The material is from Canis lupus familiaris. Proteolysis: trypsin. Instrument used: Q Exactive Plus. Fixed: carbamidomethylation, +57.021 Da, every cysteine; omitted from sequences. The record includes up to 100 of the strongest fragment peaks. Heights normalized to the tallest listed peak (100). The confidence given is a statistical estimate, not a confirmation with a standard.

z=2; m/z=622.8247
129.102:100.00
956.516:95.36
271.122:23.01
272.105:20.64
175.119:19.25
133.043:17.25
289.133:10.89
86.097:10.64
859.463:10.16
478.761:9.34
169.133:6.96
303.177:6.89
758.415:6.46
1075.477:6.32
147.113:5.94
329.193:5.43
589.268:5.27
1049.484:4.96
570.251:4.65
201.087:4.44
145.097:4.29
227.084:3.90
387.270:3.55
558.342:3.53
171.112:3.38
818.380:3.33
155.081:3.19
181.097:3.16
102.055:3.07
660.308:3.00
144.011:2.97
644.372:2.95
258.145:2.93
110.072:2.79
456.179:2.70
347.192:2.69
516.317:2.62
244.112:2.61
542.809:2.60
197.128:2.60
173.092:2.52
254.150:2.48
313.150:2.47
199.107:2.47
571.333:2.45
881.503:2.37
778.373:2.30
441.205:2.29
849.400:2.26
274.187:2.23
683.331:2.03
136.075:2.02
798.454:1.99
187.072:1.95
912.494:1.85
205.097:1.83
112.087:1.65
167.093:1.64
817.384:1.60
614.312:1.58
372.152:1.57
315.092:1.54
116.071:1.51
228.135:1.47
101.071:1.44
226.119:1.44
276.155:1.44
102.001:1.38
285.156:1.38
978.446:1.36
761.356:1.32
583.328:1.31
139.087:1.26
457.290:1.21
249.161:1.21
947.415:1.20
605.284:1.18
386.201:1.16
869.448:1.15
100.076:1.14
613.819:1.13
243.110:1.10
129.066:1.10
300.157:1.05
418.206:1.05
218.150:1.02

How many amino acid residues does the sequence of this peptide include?
Number of residues: 10.

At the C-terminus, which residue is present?
Residue: arginine (R).

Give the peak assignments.
86.097 Imm-L/I; 101.071 Imm-Q; 102.055 Imm-E; 112.087 Imm-R-17; 133.043 a1; 171.112 PT-28 internal; 175.119 y1; 181.097 PT-18 internal; 199.107 PT internal; 243.110 NQ internal; 271.122 b2-18; 272.105 b2-17; 274.187 y2; 289.133 b2; 313.150 PTN internal; 372.152 NQE internal; 387.270 y3; 478.761 y8^2; 516.317 y4; 542.809 y9^2; 570.251 PTNQE internal; 613.819 parent-18^2; 614.312 parent-17^2; 644.372 y5; 683.331 PTNQEI internal; 758.415 y6; 859.463 y7; 956.516 y8

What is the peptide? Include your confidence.
  CKPTNQEIVR (confidence 99%)

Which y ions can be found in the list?
y1, y2, y3, y4, y5, y6, y7, y8 and y9.